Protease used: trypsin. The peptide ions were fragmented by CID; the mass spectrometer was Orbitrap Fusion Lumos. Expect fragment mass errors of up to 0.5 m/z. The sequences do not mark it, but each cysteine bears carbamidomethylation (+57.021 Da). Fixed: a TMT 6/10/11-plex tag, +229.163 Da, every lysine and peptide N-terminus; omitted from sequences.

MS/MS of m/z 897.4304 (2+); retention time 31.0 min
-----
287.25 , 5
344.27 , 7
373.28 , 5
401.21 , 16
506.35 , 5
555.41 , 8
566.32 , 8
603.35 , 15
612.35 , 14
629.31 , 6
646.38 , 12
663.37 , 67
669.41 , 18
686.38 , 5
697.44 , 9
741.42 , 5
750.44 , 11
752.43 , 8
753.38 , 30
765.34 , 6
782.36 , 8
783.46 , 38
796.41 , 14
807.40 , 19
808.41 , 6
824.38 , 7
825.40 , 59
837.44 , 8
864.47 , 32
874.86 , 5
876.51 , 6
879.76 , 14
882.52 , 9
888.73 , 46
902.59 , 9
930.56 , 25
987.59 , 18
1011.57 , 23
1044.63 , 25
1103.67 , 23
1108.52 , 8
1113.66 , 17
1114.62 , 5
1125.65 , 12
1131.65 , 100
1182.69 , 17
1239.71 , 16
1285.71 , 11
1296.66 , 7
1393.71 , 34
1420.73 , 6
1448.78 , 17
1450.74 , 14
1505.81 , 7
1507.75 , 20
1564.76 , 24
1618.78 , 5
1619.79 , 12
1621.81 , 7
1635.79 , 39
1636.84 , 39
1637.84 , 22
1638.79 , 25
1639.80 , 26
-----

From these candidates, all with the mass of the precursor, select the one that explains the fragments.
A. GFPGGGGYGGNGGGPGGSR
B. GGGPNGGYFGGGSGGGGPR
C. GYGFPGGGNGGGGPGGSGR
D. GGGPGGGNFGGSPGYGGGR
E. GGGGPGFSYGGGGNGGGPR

Choice D (GGGPGGGNFGGSPGYGGGR). Matched b and y ions stand at 4 for A, 13 for B, 4 for C, 30 for D and 12 for E.

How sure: 99%
Marked peaks: 566.32 = y6; 663.37 = y7; 750.44 = y8; 807.40 = y9; 864.47 = y10; 1011.57 = y11; 506.35 = y11^2; 1125.65 = y12; 1182.69 = y13; 1239.71 = y14; 1296.66 = y15; 1393.71 = y16; 697.44 = y16^2; 1450.74 = y17; 1507.75 = y18; 287.25 = b1; 344.27 = b2; 401.21 = b3; 555.41 = b5; 612.35 = b6; 669.41 = b7; 783.46 = b8; 930.56 = b9; 987.59 = b10; 1044.63 = b11; 1131.65 = b12; 1285.71 = b14; 1448.78 = b15; 1505.81 = b16; 1619.79 = b18; 646.38 = y7-NH3; 1108.52 = y12-NH3; 765.34 = b8-H2O; 1113.66 = b12-H2O; 373.28 = a3; 902.59 = a9; 1103.67 = a12; 1420.73 = a15; 888.73 = parent-H2O^2; 808.41 = y9 isotope